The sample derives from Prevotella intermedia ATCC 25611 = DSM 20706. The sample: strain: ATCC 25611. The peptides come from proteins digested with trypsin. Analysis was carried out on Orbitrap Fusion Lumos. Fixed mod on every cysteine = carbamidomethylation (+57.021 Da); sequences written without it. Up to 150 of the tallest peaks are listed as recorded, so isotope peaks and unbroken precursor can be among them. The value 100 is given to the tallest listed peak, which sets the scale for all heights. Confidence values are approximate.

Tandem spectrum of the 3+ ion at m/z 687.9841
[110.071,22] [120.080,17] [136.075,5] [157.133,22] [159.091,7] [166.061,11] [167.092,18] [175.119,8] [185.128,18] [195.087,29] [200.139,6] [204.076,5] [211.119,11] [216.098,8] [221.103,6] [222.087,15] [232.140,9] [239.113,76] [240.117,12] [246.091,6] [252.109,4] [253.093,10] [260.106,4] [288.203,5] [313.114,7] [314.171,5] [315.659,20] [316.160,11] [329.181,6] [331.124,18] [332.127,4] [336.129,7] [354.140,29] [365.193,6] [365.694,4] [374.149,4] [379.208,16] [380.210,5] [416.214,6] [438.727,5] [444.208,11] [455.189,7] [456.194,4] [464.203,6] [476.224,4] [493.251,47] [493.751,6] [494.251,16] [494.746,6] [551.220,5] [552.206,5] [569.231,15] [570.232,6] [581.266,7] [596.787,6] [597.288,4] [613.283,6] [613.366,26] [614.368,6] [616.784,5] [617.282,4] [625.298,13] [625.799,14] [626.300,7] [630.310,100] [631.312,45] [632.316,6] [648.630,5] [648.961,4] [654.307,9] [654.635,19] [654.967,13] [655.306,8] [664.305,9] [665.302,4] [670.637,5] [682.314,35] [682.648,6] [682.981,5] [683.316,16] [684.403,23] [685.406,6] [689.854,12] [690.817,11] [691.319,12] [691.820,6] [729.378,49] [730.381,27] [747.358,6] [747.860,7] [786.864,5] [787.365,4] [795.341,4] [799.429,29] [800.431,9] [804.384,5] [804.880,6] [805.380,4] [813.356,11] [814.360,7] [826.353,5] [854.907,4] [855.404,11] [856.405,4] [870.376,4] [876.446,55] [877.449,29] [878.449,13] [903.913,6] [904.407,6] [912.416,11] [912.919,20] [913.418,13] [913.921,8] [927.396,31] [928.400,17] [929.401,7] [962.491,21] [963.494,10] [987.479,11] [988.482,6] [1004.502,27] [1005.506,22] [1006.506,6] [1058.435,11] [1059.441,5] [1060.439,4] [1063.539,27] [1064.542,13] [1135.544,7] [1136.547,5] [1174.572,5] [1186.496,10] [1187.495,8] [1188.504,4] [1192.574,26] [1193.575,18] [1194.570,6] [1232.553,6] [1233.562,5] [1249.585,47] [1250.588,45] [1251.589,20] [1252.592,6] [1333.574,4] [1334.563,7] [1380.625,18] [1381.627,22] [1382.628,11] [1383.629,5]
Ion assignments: 175.12 y1 +R, 232.14 y2 +G, 379.21 y3 +F, 493.25 y4 +N, 630.31 y5 +H, 315.66 y5^2, 729.38 y6 +V, 365.19 y6^2, 876.45 y7 +F, 438.73 y7^2, 1004.50 y8 +Q, 1135.54 y9 +M, 1192.57 y10 +G, 596.79 y10^2, 1249.59 y11 +G, 625.30 y11^2, 1380.63 y12 +M, 690.82 y12^2, 747.36 y13^2 +L, 804.38 y14^2 +N, 854.91 y15^2 +T, 912.42 y16^2 +D, 239.11 b2 +TH, 354.14 b3 +D, 455.19 b4 +T, 569.23 b5 +N, 682.31 b6 +L, 813.36 b7 +M, 870.38 b8 +G, 927.40 b9 +G, 464.20 b9^2, 1058.44 b10 +M, 1186.50 b11 +Q, 1333.57 b12 +F, 476.22 y4-NH3, 613.28 y5-NH3, 987.48 y8-NH3, 1232.55 y11-NH3, 616.78 y11-NH3^2, 903.91 y16-NH3^2, 221.10 b2-H2O, 336.13 b3-H2O, 551.22 b5-H2O, 552.21 b5-NH3, 664.31 b6-H2O, 795.34 b7-H2O, 211.12 a2, 216.10 internal-TN, 246.09 internal-MGG, 252.11 internal-HN, 253.09 internal-HD, 260.11 internal-MQ, 313.11 internal-DTN-H2O, 329.18 internal-TNL, 331.12 internal-DTN, 374.15 internal-GGMQ, 444.21 internal-DTNL, 110.07 immonium H, 120.08 immonium F, 240.12 b2 iso1, 316.16 y5^2 iso1, 332.13 internal-DTN iso1, 365.69 y6^2 iso1, 380.21 y3 iso1, 456.19 b4 iso1, 494.25 y4 iso1, 570.23 b5 iso1, 597.29 y10^2 iso1, 617.28 y11-NH3^2 iso1, 625.80 y11^2 iso1, 626.30 y11^2 iso2, 631.31 y5 iso1, 632.32 y5 iso2, 683.32 b6 iso1, 691.32 y12^2 iso1, 691.82 y12^2 iso2, 730.38 y6 iso1, 747.86 y13^2 iso1, 804.88 y14^2 iso1, 805.38 y14^2 iso2, 814.36 b7 iso1, 877.45 y7 iso1, 878.45 y7 iso2, 904.41 y16-NH3^2 iso1, 912.92 y16^2 iso1, 913.42 y16^2 iso2, 913.92 y16^2 iso3, 928.40 b9 iso1, 929.40 b9 iso2, 988.48 y8-NH3 iso1, 1005.51 y8 iso1, 1006.51 y8 iso2, 1059.44 b10 iso1, 1060.44 b10 iso2, 1136.55 y9 iso1, 1187.50 b11 iso1, 1188.50 b11 iso2, 1193.58 y10 iso1, 1194.57 y10 iso2, 1233.56 y11-NH3 iso1, 1250.59 y11 iso1, 1251.59 y11 iso2, 1252.59 y11 iso3, 1381.63 y12 iso1, 1382.63 y12 iso2, 1383.63 y12 iso3
Suggested sequence: THDTNLMGGMQFVHNFGR, 0.99
Precursor mass error: -0.2 ppm
Explained intensity: 76%
Bonds covered: 16 of 17
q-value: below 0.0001
Precursor neutral mass: 2060.930 Da